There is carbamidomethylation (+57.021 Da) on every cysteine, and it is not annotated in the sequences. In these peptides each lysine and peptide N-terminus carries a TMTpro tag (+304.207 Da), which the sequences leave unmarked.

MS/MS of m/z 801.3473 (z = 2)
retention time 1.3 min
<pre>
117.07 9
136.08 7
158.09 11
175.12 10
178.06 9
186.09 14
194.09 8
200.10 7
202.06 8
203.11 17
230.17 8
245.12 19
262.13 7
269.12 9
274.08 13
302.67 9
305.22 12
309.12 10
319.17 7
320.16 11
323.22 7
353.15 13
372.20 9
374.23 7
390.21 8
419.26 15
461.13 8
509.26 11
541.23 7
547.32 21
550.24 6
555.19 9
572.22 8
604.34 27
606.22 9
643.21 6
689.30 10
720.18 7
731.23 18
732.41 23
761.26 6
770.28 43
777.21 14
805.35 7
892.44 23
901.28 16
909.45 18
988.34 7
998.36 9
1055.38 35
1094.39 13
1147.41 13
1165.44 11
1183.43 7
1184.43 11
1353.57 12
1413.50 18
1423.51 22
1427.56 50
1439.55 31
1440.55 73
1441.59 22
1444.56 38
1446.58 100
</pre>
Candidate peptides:
1. NQGQCCCAGSR, very high, 99%
Modified residues: only the fixed ones | Cleavages seen: 7 of 10 | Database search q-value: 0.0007 | Protein's organism: Homo sapiens
Ion assignments: 1427.56 (b10) | 1055.38 (y9) | 604.34 (b3) | 547.32 (b2) | 245.12 (y2-NH3) | 419.26 (b1) | 305.22 (intact tag) | 1165.44 (y10-H2O) | 158.09 (y1-NH3) | 175.12 (y1) | 998.36 (y8) | 372.20 (y4-H2O) | 390.21 (y4) | 1183.43 (y10) | 319.17 (y3) | 550.24 (y5)

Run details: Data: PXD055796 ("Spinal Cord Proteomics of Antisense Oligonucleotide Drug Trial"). The sample under study is from Homo sapiens. The proteins underwent trypsin digestion. Spectra were recorded on Orbitrap Astral using HCD fragmentation.